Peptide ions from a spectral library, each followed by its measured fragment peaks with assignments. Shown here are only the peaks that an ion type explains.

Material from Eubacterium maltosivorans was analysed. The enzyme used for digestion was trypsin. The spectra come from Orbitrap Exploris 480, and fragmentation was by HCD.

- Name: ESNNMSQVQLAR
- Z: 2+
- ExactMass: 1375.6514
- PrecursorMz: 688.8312
peak, mass, Abundance, label
1, 175.1190, 153, y1+
2, 246.1548, 169, y2+
3, 313.1146, 122, b3-H2O+
4, 359.2408, 132, y3+
5, 427.1584, 114, b4-H2O+
6, 487.2962, 388, y4+
7, 586.3681, 427, y5+
8, 679.8383, 156, parent-H2O++
9, 714.4230, 180, y6+
10, 801.4561, 1000, y7+
11, 932.5073, 269, y8+
12, 1046.5353, 184, y9+
Chance of being right: 99%

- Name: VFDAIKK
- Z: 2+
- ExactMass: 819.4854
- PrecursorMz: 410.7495
peak, mass, Abundance, label
1, 120.0807, 689, Imm-F
2, 129.1021, 473, y1-H2O+
3, 130.0863, 54, y1-NH3+
4, 147.1124, 104, y1+
5, 187.0711, 32, int DA
6, 219.1489, 724, a2+
7, 242.1864, 71, int IK
8, 247.1440, 144, b2+
9, 257.1974, 66, y2-H2O+
10, 258.1827, 18, y2-NH3+
11, 263.1027, 49, int FD
12, 275.2076, 353, y2+
13, 300.1554, 51, int DAI
14, 334.1396, 207, int FDA
15, 362.1729, 60, b3+
16, 388.2926, 80, y3+
17, 433.2063, 26, b4+
18, 441.3154, 18, y4-H2O+
19, 447.2234, 63, int FDAI
20, 459.3279, 244, y4+
21, 556.3448, 38, y5-H2O+
22, 557.3303, 35, y5-NH3+
23, 574.3554, 1000, y5+
24, 703.4142, 29, y6-H2O+
25, 721.4244, 971, y6+
Chance of being right: 99%

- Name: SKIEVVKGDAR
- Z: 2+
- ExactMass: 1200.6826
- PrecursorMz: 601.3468
peak, mass, Abundance, label
1, 216.1340, 339, b2+
2, 246.1548, 1000, y2+
3, 329.2210, 220, b3+
4, 493.7827, 371, y9++
5, 546.3008, 262, y5+
6, 645.3704, 301, y6+
7, 744.4342, 217, y7+
8, 873.4771, 831, y8+
9, 956.5223, 438, b9+
10, 986.5656, 535, y9+
Chance of being right: 99%

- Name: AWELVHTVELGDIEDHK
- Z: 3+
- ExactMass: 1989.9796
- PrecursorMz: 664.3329
peak, mass, Abundance, label
1, 102.0556, 179, Imm-E
2, 110.0710, 440, Imm-H
3, 230.1286, 707, a2+
4, 237.1351, 172, int VH
5, 258.1221, 1000, b2+
6, 284.1716, 678, y2+
7, 399.1973, 167, y3+
8, 463.7289, 188, y8++
9, 528.2405, 297, y4+
10, 641.3237, 342, y5+
11, 687.8296, 246, y12-H2O++
12, 696.8416, 346, y12++
13, 697.3412, 498, y12++ 13C
14, 756.3556, 188, y6+
15, 813.3785, 922, y7+
16, 858.4404, 386, y15-H2O++
17, 867.4345, 571, y15++
18, 926.4520, 270, y8+
19, 1055.4999, 319, y9+
20, 1065.5398, 299, b9+
21, 1255.6251, 424, y11+
Chance of being right: 99%